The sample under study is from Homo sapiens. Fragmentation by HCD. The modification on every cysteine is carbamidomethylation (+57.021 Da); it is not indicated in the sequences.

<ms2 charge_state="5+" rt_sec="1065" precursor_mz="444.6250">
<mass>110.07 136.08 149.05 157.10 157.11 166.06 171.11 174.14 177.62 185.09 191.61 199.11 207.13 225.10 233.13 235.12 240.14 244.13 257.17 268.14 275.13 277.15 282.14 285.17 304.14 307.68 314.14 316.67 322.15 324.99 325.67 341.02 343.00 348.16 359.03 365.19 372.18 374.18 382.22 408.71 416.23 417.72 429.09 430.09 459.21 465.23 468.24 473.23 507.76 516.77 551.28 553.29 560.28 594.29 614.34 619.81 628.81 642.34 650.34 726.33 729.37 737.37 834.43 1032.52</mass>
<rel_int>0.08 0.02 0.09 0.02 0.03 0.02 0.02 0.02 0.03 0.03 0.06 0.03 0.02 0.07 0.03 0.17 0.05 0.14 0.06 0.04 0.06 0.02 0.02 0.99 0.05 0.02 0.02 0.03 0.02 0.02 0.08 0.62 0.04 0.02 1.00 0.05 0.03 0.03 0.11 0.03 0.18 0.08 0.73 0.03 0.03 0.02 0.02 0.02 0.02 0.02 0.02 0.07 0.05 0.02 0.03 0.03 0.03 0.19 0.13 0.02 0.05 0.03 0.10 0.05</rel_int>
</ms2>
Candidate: RQPPYSPHHSPTPSPHGSPR [almost certain]
Mods: none; Precursor error: +4.8 ppm; Share of listed intensity explained: 54%; Bond coverage: 15 of 19; Protein: Nuclear factor of activated T-cells, cytoplasmic 1 (NFATC1, O95644); Organism: Homo sapiens; Order not fixed by the main ion series: R1-Q2, G17-R20
Peak labels: y(4) = 416.23, y(5) = 553.29, y(5)++ = 277.15, y(6) = 650.34, y(6)++ = 325.67, y(7) = 737.37, y(8) = 834.43, y(8)++ = 417.72, y(9)++ = 468.24, y(10) = 1032.52, y(10)++ = 516.77, y(11)++ = 560.28, y(12)++ = 628.81, y(13)+++ = 465.23, b(2) = 285.17, b(3) = 382.22, b(3)++ = 191.61, b(4)++ = 240.14, b(5) = 642.34, b(6) = 729.37, b(6)++ = 365.19, b(10)++ = 594.29, y(1)-H2O = 157.11, y(6)-H2O++ = 316.67, y(8)-H2O++ = 408.71, y(10)-H2O++ = 507.76, y(11)-H2O++ = 551.28, y(12)-H2O++ = 619.81, b(2)-NH3 = 268.14, a(2) = 257.17, a(5) = 614.34, internal SP-CO = 157.10, internal PT-CO = 171.11, internal SP = 185.09, internal PT = 199.11, internal PH-CO = 207.13, internal HS = 225.10, internal PH = 235.12, internal HH = 275.13, internal SPH-H2O = 304.14, internal SPH = 322.15, internal PYS = 348.16, internal PHH = 372.18, internal SPHH = 459.21, immonium H = 110.07, immonium Y = 136.08